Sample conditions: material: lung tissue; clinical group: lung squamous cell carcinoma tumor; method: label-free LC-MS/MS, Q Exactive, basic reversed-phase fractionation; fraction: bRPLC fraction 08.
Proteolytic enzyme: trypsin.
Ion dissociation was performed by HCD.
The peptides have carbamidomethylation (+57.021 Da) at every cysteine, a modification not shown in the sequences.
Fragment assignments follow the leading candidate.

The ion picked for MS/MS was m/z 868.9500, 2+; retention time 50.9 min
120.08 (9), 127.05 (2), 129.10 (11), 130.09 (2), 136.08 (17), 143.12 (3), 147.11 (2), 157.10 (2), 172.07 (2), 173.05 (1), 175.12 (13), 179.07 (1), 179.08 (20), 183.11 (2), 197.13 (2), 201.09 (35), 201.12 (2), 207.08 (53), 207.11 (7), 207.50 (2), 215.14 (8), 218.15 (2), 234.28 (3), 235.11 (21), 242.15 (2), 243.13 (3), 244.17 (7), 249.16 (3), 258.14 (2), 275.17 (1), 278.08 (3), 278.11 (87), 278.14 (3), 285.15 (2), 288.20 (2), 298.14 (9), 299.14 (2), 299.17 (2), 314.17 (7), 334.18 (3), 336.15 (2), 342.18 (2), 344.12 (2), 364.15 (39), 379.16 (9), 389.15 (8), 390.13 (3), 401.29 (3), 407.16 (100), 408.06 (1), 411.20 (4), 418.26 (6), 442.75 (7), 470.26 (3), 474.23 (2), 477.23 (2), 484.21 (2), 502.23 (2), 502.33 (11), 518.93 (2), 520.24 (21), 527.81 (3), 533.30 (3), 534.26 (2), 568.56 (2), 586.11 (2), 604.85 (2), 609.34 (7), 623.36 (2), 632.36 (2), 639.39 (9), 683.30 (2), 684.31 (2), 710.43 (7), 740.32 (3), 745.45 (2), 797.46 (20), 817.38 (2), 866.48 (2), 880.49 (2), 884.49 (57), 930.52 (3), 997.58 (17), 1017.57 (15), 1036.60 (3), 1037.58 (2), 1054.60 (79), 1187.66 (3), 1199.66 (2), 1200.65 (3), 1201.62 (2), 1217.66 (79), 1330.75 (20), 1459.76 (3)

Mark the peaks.
y_1 at 175.12 | y_2 at 288.20 | y_3 at 401.29 | y_4 at 502.33 | y_5 at 639.39 | y_6 at 710.43 | y_7 at 797.46 | y_8 at 884.49 | y_8²⁺ at 442.75 | y_9 at 997.58 | y_10 at 1054.60 | y_10²⁺ at 527.81 | y_11 at 1217.66 | y_11²⁺ at 609.34 | y_12 at 1330.75 | b_1 at 207.08 | b_2 at 278.11 | b_3 at 407.16 | b_4 at 520.24 | b_5 at 683.30 | b_6 at 740.32 | y_8-H2O at 866.48 | y_10-H2O at 1036.60 | y_10-NH3 at 1037.58 | y_11-H2O at 1199.66 | b_3-H2O at 389.15 | b_4-H2O at 502.23 | a_1 at 179.08 | a_3 at 379.16 | int. IS-H2O at 183.11 | int. TL-H2O at 197.13 | int. AE at 201.09 | int. IS at 201.12 | int. TL at 215.14 | int. EI at 243.13 | int. GIS at 258.14 | int. AEI at 314.17 | int. IYG at 334.18 | int. AEIY at 477.23 | immonium Y at 136.08

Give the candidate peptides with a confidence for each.
1) [Carbamyl]-YAEIYGISSAHTLLR | 99%